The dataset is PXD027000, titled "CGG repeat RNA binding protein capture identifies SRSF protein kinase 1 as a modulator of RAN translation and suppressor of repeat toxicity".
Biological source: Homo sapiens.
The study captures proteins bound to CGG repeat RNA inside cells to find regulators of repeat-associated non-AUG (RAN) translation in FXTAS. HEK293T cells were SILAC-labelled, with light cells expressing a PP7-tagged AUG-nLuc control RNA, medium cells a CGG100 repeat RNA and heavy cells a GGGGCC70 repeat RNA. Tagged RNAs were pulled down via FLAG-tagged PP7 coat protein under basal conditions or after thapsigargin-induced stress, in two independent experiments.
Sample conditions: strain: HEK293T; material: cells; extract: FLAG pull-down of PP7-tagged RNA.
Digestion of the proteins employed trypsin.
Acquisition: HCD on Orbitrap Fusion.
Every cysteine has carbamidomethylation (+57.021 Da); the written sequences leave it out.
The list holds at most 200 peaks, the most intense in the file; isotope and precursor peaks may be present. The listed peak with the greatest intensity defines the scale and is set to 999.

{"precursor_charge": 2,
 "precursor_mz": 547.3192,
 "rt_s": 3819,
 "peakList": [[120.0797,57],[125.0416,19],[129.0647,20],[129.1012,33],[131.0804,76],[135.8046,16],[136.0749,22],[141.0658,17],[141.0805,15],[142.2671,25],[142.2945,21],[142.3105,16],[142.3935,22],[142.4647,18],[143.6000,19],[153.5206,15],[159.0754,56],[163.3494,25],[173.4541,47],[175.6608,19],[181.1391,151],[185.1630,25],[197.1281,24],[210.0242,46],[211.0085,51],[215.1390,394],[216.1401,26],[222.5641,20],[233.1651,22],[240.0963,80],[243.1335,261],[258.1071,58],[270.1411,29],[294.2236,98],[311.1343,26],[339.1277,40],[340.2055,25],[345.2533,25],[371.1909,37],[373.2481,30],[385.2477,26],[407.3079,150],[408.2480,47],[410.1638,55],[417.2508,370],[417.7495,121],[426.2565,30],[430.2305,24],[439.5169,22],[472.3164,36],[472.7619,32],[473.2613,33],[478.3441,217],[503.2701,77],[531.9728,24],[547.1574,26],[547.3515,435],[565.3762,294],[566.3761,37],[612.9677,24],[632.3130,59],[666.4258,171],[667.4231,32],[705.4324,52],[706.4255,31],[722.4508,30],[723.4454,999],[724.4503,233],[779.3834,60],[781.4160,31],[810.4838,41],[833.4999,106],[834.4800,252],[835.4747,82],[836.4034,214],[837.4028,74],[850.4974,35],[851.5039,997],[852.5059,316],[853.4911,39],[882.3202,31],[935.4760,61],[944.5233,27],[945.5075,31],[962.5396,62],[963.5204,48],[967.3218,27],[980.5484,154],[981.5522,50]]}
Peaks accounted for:
181.1391: y1
294.2236: y2
407.3079: y3
478.3441: y4
565.3762: y5
666.4258: y6
723.4454: y7
851.5039: y8
426.2565: y8^2
980.5484: y9
243.1335: b2
371.1909: b3
705.4324: y7-18
706.4255: y7-17
833.4999: y8-18
834.4800: y8-17
417.2508: y8-18^2
962.5396: y9-18
963.5204: y9-17
215.1390: a2
131.0804: GT-28 internal
141.0658: GT-18 internal
159.0754: GT internal
240.0963: EQ-18 internal
258.1071: EQ internal
385.2477: SALI internal
216.1401: a2 M+1
417.7495: y8-18^2 M+1
566.3761: y5 M+1
667.4231: y6 M+1
724.4503: y7 M+1
852.5059: y8 M+1
981.5522: y9 M+1
Candidate sequences: {"LEQGTSALIR(+6.02)": "99%"}
Elemental formula: C40[13C]6H82N14O16 | Theoretical neutral mass: 1092.6235 Da | Explained intensity: 71% | From protein: MAP7 domain-containing protein 3 (MAP7D3, Q8IWC1) | Location: 189-198 | Taxon: Homo sapiens